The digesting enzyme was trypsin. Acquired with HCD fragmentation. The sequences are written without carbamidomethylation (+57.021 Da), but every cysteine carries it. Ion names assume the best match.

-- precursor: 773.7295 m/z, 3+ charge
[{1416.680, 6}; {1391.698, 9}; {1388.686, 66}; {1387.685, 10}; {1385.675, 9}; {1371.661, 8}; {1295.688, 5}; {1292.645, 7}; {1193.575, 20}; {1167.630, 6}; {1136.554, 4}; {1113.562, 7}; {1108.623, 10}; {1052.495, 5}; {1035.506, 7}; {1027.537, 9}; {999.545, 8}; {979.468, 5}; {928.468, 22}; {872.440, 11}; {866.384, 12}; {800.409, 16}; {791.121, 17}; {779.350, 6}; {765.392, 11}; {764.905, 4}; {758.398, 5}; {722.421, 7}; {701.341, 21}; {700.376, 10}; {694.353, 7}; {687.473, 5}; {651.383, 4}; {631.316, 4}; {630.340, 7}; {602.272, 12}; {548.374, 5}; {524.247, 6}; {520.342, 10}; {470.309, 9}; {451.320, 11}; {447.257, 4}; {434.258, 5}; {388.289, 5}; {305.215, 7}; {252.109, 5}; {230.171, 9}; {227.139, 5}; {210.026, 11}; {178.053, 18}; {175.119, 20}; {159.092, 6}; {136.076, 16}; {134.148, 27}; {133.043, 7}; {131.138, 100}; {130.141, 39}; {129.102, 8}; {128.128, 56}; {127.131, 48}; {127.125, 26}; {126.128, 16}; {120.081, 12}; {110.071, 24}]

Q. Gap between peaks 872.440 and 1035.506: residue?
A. Difference 163.066, in line with tyrosine (Y) (residue mass 163.063).

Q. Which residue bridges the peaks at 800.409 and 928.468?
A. The difference is 128.059, which corresponds to glutamine (Q), residue mass 128.059.

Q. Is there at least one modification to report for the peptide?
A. The answer is no.

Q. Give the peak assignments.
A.
y1	175.12
y4	470.31
y5	630.34
y6	758.40
y7	872.44
y8	1035.51
y9	1136.55
y10	1193.58
y11	1292.65
b5	602.27
b6	701.34
b7	800.41
b8	928.47
b9	1027.54
a1	133.04
a9	999.55
imm. Y	136.08

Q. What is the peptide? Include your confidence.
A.
#1 CRLGDVVQVVGTYNQCPVVR | high, 99%

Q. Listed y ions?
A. y1, y4, y5, y6, y7, y8, y9, y10 and y11.